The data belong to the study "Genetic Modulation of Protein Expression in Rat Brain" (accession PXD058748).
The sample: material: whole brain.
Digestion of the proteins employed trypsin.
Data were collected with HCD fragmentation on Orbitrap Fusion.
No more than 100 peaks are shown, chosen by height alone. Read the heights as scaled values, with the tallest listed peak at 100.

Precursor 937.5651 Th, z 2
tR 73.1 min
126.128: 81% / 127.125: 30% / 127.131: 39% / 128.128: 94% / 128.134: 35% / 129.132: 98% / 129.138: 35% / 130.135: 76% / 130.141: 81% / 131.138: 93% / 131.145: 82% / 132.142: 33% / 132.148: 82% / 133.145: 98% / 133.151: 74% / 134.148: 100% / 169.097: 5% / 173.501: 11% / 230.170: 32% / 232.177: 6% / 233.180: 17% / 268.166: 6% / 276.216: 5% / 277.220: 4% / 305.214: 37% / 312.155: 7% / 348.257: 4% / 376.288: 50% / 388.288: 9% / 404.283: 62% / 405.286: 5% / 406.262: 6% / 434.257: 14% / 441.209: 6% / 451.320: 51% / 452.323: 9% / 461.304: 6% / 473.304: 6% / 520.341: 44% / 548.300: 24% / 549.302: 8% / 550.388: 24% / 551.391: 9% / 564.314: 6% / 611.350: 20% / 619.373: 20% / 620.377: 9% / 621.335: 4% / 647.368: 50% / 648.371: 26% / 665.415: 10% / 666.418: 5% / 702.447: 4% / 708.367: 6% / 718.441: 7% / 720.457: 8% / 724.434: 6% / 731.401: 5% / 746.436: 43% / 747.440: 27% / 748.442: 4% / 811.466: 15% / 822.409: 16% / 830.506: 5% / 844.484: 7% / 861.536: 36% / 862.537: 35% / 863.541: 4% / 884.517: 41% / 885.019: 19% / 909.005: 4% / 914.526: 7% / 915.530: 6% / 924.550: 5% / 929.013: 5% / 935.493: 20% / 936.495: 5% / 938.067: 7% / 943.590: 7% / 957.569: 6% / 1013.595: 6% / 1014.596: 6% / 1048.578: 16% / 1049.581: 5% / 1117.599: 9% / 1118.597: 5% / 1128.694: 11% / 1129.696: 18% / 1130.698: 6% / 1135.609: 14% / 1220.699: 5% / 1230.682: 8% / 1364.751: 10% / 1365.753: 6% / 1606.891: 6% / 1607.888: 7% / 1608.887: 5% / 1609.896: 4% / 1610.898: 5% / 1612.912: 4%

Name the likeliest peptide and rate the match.
[TMTpro]-ENVVPAVPVDVK[TMTpro]
How sure: 0.99
Next best: -

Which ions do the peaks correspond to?
- tag reporter, 126.13
- tag reporter, 127.13
- tag reporter, 127.13
- tag reporter, 128.13
- tag reporter, 128.13
- tag reporter, 129.13
- tag reporter, 129.14
- tag reporter, 130.14
- tag reporter, 130.14
- tag reporter, 131.14
- tag reporter, 131.15
- tag reporter, 132.14
- tag reporter, 132.15
- tag reporter, 133.15
- tag reporter, 133.15
- tag reporter, 134.15
- internal-VPA, 268.17
- tag ion, 305.21
- internal-PVD, 312.16
- a1, 406.26
- b1, 434.26
- y1, 451.32
- y1 13C, 452.32
- b2, 548.30
- b2 13C, 549.30
- y2, 550.39
- y2 13C, 551.39
- a3, 619.37
- a3 13C, 620.38
- b3, 647.37
- b3 13C, 648.37
- y3, 665.42
- y3 13C, 666.42
- a4, 718.44
- b4, 746.44
- b4 13C, 747.44
- b4 13C2, 748.44
- y5, 861.54
- y5 13C, 862.54
- y5 13C2, 863.54
- b6, 914.53
- b6 13C, 915.53
- b7, 1013.60
- b7 13C, 1014.60
- y8, 1128.69

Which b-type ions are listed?
b1, b2, b3, b4, b6 and b7.